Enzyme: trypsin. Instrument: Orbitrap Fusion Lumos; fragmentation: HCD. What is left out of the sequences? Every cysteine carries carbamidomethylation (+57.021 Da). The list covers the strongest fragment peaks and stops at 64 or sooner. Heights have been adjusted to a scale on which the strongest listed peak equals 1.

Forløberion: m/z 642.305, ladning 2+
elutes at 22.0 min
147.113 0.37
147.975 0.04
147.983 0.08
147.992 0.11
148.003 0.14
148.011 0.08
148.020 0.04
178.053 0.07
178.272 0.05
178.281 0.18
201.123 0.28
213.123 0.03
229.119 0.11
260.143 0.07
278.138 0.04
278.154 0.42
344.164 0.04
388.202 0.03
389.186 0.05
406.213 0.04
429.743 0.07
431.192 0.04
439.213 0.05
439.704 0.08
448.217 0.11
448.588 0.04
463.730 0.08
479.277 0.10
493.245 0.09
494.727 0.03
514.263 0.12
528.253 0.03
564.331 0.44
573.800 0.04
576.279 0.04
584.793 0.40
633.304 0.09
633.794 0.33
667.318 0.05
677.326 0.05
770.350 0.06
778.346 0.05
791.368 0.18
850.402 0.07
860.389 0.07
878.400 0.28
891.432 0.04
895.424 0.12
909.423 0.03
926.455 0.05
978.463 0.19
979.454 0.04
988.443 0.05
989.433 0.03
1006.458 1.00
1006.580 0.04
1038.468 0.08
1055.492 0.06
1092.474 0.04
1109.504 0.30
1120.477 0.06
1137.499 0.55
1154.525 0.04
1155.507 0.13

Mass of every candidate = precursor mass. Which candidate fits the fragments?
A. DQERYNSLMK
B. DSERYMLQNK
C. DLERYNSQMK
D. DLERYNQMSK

C; DLERYNSQMK.

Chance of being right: 99%
What each peak is:
- 147.113: y1
- 201.123: a2
- 229.119: b2
- 260.143: y2-H2O
- 278.154: y2
- 388.202: y3-H2O
- 389.186: y3-NH3
- 406.213: y3
- 431.192: b7-NH3++
- 439.704: b7++
- 463.730: y7++
- 493.245: y4
- 494.727: b8-H2O++
- 514.263: b4
- 528.253: y8++
- 576.279: y9-NH3++
- 584.793: y9++
- 633.304: p-H2O++
- 633.794: p-NH3++
- 677.326: b5
- 770.350: y6
- 791.368: b6
- 850.402: a7
- 860.389: b7-H2O
- 878.400: b7
- 909.423: y7-NH3
- 926.455: y7
- 978.463: a8
- 988.443: b8-H2O
- 989.433: b8-NH3
- 1006.458: b8
- 1038.468: y8-NH3
- 1055.492: y8
- 1109.504: a9
- 1120.477: b9-NH3
- 1137.499: b9